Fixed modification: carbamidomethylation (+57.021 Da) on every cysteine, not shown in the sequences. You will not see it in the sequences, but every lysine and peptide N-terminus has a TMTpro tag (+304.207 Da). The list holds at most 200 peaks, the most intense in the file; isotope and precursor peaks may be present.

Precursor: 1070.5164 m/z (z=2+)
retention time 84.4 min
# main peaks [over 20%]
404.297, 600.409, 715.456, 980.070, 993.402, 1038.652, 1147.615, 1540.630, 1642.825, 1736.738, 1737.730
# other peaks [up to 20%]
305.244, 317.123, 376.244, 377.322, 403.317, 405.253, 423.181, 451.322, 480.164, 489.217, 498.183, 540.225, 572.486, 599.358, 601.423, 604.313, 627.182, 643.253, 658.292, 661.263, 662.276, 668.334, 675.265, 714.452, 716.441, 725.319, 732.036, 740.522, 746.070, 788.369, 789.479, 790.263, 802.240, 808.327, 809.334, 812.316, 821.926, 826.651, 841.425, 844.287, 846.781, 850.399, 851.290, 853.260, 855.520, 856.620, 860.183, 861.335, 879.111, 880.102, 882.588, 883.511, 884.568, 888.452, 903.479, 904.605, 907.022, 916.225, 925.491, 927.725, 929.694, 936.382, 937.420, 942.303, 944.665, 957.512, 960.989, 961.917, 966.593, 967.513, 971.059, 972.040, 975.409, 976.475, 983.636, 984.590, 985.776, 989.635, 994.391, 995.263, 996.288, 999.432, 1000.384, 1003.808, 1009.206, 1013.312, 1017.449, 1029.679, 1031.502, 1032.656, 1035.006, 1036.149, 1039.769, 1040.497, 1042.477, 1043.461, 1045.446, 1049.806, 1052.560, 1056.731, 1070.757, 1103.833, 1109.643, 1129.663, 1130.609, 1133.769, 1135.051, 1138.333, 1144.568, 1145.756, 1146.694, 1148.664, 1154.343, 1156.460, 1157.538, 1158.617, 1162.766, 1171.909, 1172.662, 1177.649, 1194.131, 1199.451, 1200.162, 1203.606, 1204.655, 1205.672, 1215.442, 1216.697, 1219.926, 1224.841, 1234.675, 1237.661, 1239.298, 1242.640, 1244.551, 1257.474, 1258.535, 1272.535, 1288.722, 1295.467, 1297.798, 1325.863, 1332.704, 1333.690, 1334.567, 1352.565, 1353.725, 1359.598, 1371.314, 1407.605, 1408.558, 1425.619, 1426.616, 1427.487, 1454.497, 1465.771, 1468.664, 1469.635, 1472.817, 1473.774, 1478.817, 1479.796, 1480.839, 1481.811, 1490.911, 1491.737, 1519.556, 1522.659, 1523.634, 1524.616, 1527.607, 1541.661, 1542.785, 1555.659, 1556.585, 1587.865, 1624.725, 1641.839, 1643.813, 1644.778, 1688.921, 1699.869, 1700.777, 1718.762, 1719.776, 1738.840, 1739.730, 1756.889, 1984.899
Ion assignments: 404.297 = b1 | 480.164 = y5-H2O | 498.183 = y5 | 600.409 = b3 | 601.423 = b3 iso1 | 643.253 = y6-H2O | 661.263 = y6 | 662.276 = y6 iso1 | 715.456 = b4 | 808.327 = y7 | 809.334 = y7 iso1 | 855.520 = a6 | 883.511 = b6 | 936.382 = y8 | 966.593 = b7-H2O | 975.409 = y9-H2O | 984.590 = b7 | 993.402 = y9 | 994.391 = y9 iso1 | 1129.663 = b8-H2O | 1147.615 = b8 | 1156.460 = y10 | 1204.655 = b9 | 1205.672 = b9 iso1 | 1257.474 = y11 | 1332.704 = b10 | 1333.690 = b10 iso1 | 1407.605 = y13-H2O | 1408.558 = y13-NH3 | 1425.619 = y13 | 1426.616 = y13 iso1 | 1479.796 = b11 | 1522.659 = y14-H2O | 1523.634 = y14-NH3 | 1524.616 = y14-NH3 iso1 | 1540.630 = y14 | 1642.825 = b12 | 1643.813 = b12 iso1 | 1699.869 = b13 | 1718.762 = y16-H2O | 1719.776 = y16-H2O iso1 | 1736.738 = y16 | 1737.730 = y16 iso1 | 1738.840 = b14-H2O | 1756.889 = b14
Peptide call: VPVDPATYGQFYGGDSY
Probability correct: 99%
Mods: only the fixed ones
Molecular formula: C93[13C]7H139N19[15N]2O31
Mass error: +2.9 ppm
Share of listed intensity explained: 67%
Bonds covered: 12 of 16
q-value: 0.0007
Specificity: one end was not made by the enzyme
Order not fixed by the main ion series: P2-V3, P5-A6, D15-Y17

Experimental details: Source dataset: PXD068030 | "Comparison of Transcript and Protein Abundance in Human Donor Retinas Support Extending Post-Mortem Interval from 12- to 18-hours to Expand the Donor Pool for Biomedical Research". The sample derives from Homo sapiens. Sample conditions: material: retina (macular punch inferior to fovea); mixed in multiplex: post-mortem interval 12 h and 18 h, 7 donors; fraction: high pH fraction 23% acetonitrile. The peptides result from digestion with trypsin. The spectra come from Orbitrap Eclipse, and fragmentation was by CID.